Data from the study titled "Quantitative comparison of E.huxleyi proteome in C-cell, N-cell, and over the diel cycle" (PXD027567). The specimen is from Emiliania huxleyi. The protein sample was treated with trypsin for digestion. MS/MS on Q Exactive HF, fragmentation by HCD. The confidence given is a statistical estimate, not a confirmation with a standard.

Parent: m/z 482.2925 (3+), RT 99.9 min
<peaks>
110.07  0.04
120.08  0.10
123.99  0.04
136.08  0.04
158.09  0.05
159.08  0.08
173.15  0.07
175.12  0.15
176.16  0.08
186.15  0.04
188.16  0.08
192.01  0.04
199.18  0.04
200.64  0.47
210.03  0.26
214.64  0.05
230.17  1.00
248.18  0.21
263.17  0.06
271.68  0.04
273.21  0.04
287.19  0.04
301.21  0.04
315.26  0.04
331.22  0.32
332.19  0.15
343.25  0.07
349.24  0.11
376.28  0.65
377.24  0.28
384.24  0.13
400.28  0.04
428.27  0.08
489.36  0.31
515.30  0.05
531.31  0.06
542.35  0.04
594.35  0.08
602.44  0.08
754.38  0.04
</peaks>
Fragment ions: y1 = 376.28, y2 = 489.36, y3 = 602.44, b1 = 331.22, b2 = 428.27, b5-18 = 754.38, a2 = 400.28, tag ion = 230.17
Proposed peptide: [+229.1629]-TPPC[+57.0215]SALIK[+229.1629]
Estimated probability: 99%
Modified residues: a TMT 6/10/11-plex tag on the N-terminus, carbamidomethylation on C4 and a TMT 6/10/11-plex tag on K9
Formula: C59[13C]8H115N13[15N]2O17S
Calculated monoisotopic mass: 1443.8525 Da
Precursor error: +2.2 ppm
Intensity explained: 45%
Protein: 50S ribosomal protein L11, chloroplastic (EHUX00137_LOCUS15802, R1FXR7)
Location: 116-124
Taxon: Emiliania huxleyi
Residues the ladder does not order: P3-A6